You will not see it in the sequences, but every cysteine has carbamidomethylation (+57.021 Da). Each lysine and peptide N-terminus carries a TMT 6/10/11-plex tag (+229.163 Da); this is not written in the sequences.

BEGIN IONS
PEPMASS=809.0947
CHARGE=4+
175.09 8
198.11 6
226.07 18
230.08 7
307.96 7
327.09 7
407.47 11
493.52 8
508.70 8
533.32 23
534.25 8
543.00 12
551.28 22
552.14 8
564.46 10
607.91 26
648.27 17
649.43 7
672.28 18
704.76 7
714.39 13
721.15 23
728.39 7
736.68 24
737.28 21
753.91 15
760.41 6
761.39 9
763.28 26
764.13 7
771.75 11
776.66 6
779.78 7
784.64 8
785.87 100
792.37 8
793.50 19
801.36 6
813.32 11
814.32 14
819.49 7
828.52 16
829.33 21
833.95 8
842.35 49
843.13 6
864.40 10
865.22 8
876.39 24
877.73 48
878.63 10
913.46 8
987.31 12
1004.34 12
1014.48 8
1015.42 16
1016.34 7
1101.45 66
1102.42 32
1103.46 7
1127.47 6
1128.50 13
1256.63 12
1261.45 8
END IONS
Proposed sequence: AM(ox)DNHSDS(ph)EEELAAFCPQLDDSTVAR [probable, 90%]; AM(ox)DNHS(ph)DSEEELAAFCPQLDDSTVAR [outside chance, 5%]
Localization is not certain.
Precursor mass error: -1.0 ppm; Cleavages seen: 15 of 25; Protein match: Reticulophagy regulator 3 (RETREG3, Q86VR2); Protein positions: 253-278; Observed mass: 3232.350 Da
Annotated peaks under the best match: 175.09 = y1+ | 533.32 = y5+ | 648.27 = y6+ | 763.28 = y7+ | 876.39 = y8+ | 1004.34 = y9+ | 1101.45 = y10+ | 551.28 = y10++ | 1261.45 = y11+ | 704.76 = y12++ | 814.32 = b5+ | 508.70 = b7++ | 721.15 = b10++ | 785.87 = b11++ | 842.35 = b12++ | 877.73 = b13++ | 913.46 = b14++ | 987.31 = b15++ | 327.09 = y3-H2O+ | 607.91 = b9-H3PO4++ | 672.28 = b10-H3PO4++ | 736.68 = b11-H3PO4++ | 793.50 = b12-H3PO4++ | 829.33 = b13-H3PO4++ | 864.40 = b14-H3PO4++ | 784.64 = p-H3PO4++++ | 534.25 = y5+ 13C | 649.43 = y6+ 13C | 764.13 = y7+ 13C | 1102.42 = y10+ 13C

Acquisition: Sample species: Homo sapiens. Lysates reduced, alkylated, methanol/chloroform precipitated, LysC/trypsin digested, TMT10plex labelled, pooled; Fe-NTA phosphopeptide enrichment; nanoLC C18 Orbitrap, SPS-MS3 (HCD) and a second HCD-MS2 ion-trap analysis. Sample details: material: liver biopsy; clinical group: chronic hepatitis C virus infection; treatment: before and after direct-acting antiviral therapy mixed in TMT plex. Run on Orbitrap Fusion. Low-resolution MS/MS; allow 0.5 m/z on fragment masses.